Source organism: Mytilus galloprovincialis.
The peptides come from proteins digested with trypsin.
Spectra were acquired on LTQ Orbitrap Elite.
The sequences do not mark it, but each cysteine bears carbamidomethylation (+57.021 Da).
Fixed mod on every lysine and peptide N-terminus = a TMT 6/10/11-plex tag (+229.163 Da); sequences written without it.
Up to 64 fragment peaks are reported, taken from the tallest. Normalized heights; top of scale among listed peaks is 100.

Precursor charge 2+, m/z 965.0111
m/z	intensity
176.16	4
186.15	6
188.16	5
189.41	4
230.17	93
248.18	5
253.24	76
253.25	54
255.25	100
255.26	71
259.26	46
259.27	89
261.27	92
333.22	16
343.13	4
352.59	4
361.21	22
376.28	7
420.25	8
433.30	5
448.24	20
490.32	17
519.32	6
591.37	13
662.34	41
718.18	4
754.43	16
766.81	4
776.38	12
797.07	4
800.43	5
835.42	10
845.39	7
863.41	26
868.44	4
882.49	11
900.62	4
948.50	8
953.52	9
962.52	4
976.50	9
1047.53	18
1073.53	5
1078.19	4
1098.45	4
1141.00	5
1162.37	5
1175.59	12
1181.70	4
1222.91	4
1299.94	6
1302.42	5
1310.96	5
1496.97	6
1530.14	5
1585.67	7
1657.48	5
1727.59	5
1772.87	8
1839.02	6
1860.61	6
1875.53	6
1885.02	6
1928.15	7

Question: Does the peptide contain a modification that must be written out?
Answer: Nope.

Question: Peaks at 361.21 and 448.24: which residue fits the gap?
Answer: Observed 87.03, residue mass 87.03, matched to serine (S).

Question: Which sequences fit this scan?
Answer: MSVDNSLAQYTGGK
Probability: 99%

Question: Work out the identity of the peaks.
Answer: 230.17 [tag ion], 333.22 [a1], 361.21 [b1], 376.28 [y1], 420.25 [a2], 433.30 [y2], 448.24 [b2], 490.32 [y3], 519.32 [a3], 591.37 [y4], 662.34 [b4], 754.43 [y5], 776.38 [b5], 835.42 [a6], 845.39 [b6-H2O], 863.41 [b6], 882.49 [y6], 948.50 [a7], 953.52 [y7], 976.50 [b7], 1047.53 [b8], 1175.59 [b9]

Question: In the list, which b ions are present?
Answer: b1, b2, b4, b5, b6, b7, b8 and b9.

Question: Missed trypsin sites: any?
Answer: None were missed.